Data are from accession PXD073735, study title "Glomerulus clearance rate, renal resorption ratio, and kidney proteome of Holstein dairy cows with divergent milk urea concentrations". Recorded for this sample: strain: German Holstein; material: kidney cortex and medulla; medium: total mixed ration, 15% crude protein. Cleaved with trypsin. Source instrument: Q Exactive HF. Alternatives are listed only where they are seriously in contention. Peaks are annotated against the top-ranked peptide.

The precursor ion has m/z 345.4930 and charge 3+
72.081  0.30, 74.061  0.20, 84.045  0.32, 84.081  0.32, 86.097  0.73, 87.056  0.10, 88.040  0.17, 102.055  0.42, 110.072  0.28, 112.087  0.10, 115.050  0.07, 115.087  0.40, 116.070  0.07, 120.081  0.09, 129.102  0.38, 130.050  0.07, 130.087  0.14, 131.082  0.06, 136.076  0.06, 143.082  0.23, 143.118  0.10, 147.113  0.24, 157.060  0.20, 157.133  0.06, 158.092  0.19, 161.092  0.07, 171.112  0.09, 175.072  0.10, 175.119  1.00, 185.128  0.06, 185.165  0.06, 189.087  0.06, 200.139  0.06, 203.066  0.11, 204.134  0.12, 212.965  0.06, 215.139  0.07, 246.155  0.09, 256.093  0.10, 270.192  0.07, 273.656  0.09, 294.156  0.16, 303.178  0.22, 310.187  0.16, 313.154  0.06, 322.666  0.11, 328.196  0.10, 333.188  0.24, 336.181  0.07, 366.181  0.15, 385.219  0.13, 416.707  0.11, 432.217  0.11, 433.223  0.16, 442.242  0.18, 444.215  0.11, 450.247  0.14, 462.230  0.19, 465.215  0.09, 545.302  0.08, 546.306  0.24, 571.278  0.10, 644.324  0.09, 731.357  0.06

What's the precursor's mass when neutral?
Computed: 1033.457 Da. Method: (m/z − 1.00728) × 3.

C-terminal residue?
Arginine, written R.

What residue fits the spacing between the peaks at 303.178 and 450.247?
The match is phenylalanine (F): gap 147.069, residue mass 147.068.

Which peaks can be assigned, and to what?
y1	175.119
y2	303.178
y3	450.247
y4^2	294.156
y5	644.324
y5^2	322.666
y6	731.357
y6^2	366.181
y7^2	416.707
b2	203.066
y1-17	158.092
y3-17	433.223
y8-18^2	465.215
a2	175.072
Imm-T	74.061
Imm-Q-17	84.045
Imm-D	88.040
Imm-H	110.072
Imm-R-17	112.087
Imm-F	120.081

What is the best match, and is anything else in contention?
SDTSGHFQR (prob. 99%)
Probable co-eluting peptide: RLDGEESAR, 3+, precursor 344.84. Ions: y2 246.155, b2 270.192, y3 333.188, b3 385.219, b4 442.242, y4 462.230